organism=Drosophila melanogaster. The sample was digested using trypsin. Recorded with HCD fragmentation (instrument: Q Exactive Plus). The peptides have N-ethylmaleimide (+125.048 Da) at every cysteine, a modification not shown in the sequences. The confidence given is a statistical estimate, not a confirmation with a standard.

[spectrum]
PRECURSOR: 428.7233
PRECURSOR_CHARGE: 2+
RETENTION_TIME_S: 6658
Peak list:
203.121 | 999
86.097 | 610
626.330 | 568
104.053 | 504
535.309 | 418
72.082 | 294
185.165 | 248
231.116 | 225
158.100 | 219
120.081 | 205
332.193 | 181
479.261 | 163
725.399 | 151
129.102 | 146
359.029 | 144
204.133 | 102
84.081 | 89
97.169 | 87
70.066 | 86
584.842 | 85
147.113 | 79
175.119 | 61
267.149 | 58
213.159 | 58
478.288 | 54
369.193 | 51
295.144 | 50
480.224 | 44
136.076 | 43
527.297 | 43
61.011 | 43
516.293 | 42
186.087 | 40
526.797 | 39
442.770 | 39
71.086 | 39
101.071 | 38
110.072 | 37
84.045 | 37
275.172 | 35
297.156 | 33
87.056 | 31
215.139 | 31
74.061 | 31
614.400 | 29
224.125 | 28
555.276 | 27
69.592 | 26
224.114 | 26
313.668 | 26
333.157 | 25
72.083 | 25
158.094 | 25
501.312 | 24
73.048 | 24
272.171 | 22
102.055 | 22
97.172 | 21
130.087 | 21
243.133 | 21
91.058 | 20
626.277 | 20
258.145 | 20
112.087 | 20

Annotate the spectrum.
203.121: a(2), 626.330: y(5), 104.053: immonium M, 72.082: immonium V, 231.116: b(2), 120.081: immonium F, 332.193: y(3), 479.261: y(4), 725.399: y(6), 129.102: y(1)-H2O, 84.081: immonium K-NH3, 147.113: y(1), 267.149: internal FF-CO, 295.144: internal FF, 480.224: internal FFGQ, 186.087: internal GQ, 101.071: immonium Q, 84.045: immonium Q-NH3, 275.172: y(2), 313.668: y(5)++, 333.157: internal FGQ, 158.094: internal GQ-CO, 130.087: y(1)-NH3, 258.145: y(2)-NH3

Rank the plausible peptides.
MVFFGQK, confident, 99%

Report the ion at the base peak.
The peak at m/z 203.121 is a(2): the first 2 residues (MV), charge 1+, minus CO.